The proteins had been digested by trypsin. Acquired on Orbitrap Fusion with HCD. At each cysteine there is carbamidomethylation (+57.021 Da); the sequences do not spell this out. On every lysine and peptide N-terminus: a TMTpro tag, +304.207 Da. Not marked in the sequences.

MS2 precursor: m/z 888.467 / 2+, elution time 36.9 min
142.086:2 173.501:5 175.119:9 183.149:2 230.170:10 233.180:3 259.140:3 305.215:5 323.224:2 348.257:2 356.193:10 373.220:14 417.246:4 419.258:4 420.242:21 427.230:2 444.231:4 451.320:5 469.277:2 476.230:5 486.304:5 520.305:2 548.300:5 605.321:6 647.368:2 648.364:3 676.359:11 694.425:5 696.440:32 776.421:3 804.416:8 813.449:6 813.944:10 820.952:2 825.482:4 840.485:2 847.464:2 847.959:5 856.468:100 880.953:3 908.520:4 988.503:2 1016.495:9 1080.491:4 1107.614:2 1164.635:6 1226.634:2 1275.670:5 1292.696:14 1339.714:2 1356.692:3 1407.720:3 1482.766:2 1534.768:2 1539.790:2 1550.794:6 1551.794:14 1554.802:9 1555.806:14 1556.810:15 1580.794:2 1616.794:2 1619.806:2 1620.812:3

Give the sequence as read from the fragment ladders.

The 2+ precursor ion, m/z 888.467, has neutral mass 1774.919 Da.

Here is the y series, read from the C-terminus and starting from water plus a proton (19.018):
y1 175.119: +156.101 = R
y3 373.220: +198.101 = possibly P + T
y4 486.304: +113.084 = L/I
y6 696.440: +210.136 = possibly L/I + P
y7 825.482: +129.042 = E
y ion 1356.692: +531.210 = residues not identified by this step
From the last y ion to the intact peptide (MH+): 419.23 = D with the terminal +304.21

b series, N-terminal end first, starting from the mass of a proton (1.007):
b1 420.242: +419.235 = D with the terminal +304.21
b2 548.300: +128.058 = Q
b3 605.321: +57.021 = G
b4 676.359: +71.038 = A
b5 804.416: +128.057 = Q
b7 1080.491: +276.075 = possibly E + M(+15.99)

Given the precursor mass, the b ion at 804.416 and the y ion at 825.482 break bonds that are 147.04 apart: M(+15.99)

Together the steps give DQGAQM[Oxidation]E[210.136]L[198.101]R, with each open stretch written as its mass. I and L are not distinguished.

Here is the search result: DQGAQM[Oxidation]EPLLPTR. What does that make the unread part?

210.136 = PL (calculated 210.137)
198.101 = PT (calculated 198.100)
The peptide's calculated mass is 1774.921 Da.

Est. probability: 99%
Peak labels:
175.119 → y1
259.140 → y2-NH3
305.215 → intact tag
356.193 → y3-NH3
373.220 → y3
420.242 → b1
469.277 → y4-NH3
486.304 → y4
520.305 → a2
548.300 → b2
605.321 → b3
648.364 → a4
676.359 → b4
696.440 → y6
776.421 → a5
804.416 → b5
825.482 → y7
856.468 → p-CH4SO++
908.520 → y8-CH4SO
1016.495 → b7-CH4SO
1080.491 → b7
1107.614 → y10-CH4SO
1164.635 → y11-CH4SO
1226.634 → b9-CH4SO
1292.696 → y12-CH4SO
1339.714 → b10-CH4SO
1356.692 → y12
1482.766 → b11-H2O